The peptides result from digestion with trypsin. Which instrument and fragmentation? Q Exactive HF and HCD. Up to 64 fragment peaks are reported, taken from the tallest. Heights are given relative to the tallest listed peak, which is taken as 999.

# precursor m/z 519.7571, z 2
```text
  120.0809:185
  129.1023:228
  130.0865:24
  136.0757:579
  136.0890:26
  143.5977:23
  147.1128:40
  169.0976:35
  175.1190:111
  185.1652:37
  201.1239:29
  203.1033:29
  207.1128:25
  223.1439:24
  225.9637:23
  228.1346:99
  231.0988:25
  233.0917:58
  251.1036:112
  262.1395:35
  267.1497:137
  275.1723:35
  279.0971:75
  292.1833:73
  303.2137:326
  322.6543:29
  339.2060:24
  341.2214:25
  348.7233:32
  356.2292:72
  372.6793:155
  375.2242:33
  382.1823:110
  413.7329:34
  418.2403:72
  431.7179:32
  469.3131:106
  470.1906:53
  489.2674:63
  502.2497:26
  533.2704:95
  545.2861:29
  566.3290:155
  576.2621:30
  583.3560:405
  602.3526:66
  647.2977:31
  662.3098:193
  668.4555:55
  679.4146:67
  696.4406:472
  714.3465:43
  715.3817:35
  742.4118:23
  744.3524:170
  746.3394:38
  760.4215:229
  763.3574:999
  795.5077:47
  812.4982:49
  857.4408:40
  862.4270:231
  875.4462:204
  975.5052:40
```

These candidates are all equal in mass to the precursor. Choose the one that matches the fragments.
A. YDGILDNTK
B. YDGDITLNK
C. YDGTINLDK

Option: C; peptide: YDGTINLDK. How many b and y ions does each candidate match? 4 for A, 4 for B and 8 for C.

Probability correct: 99%
Ion assignments: 129.1023 y1-H2O; 130.0865 y1-NH3; 136.0757 immonium Y; 147.1128 y1; 251.1036 a2; 262.1395 y2; 279.0971 b2; 341.2214 internal INL; 375.2242 y3; 489.2674 y4; 602.3526 y5; 742.4118 y7-H2O; 760.4215 y7; 857.4408 y8-H2O; 875.4462 y8
Probably co-isolated: KGVAINLVTEDDKR [z=3] - 175.1190 y1; 303.2137 y2; 356.2292 b4; 418.2403 y3; 469.3131 b5; 533.2704 y4; 583.3560 b6; 662.3098 y5; 696.4406 b7; 763.3574 y6; 795.5077 b8; 862.4270 y7; 975.5052 y8